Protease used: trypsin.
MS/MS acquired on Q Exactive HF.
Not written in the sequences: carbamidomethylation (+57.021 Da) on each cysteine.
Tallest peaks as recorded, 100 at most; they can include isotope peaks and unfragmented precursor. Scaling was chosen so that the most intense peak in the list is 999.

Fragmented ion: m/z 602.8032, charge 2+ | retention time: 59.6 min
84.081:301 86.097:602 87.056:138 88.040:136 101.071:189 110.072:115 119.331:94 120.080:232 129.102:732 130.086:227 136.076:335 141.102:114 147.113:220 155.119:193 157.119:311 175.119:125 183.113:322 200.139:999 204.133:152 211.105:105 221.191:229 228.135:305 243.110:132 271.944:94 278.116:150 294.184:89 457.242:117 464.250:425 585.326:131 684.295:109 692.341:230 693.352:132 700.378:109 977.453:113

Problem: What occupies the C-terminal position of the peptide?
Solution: Lysine [K].

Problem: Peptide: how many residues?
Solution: Peptide length = 9 residues.

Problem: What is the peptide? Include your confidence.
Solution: NLNYDKYFK
How sure: near certain, 99%

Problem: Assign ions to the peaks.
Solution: immonium K-NH3 (84.081), immonium L/I (86.097), a1 (87.056), immonium D (88.040), immonium F (120.080), y1-H2O (129.102), y1-NH3 (130.086), immonium Y (136.076), y1 (147.113), a2 (200.139), b2-NH3 (211.105), b2 (228.135), int NY (278.116), y2 (294.184), y3 (457.242), y5 (700.378), y7 (977.453)